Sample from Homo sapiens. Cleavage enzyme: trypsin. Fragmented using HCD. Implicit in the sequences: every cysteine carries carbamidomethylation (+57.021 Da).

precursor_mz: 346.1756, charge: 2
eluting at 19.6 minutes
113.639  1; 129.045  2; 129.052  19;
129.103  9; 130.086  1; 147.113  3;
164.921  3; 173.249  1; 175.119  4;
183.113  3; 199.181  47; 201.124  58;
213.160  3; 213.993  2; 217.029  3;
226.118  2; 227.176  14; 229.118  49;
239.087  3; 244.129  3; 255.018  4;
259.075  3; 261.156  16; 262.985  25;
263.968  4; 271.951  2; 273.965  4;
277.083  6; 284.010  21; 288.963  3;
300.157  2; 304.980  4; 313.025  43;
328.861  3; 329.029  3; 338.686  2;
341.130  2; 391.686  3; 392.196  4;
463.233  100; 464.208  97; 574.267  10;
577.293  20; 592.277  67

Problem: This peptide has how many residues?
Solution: Residues: 6.

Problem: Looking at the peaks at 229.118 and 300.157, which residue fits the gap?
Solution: A gap of 71.039 fits alanine (A), residue mass 71.037.

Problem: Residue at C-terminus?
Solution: K = lysine.

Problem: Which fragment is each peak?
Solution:
y1 +K 147.113
y2 +N 261.156
y3 +M 392.196
y4 +A 463.233
y5 +E 592.277
b2 +VE 229.118
b3 +A 300.157
y1-H2O 129.103
y1-NH3 130.086
y2-NH3 244.129
y5-H2O 574.267
a2 201.124

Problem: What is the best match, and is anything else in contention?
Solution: VEAMNK (confident)

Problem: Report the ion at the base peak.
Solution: The peak at m/z 463.233 is the ion y4, which here means the last 4 residues (AMNK), charge 1+.

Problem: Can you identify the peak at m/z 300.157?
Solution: Assignment for m/z 300.157: b3, i.e. the first 3 residues (VEA), charge 1+.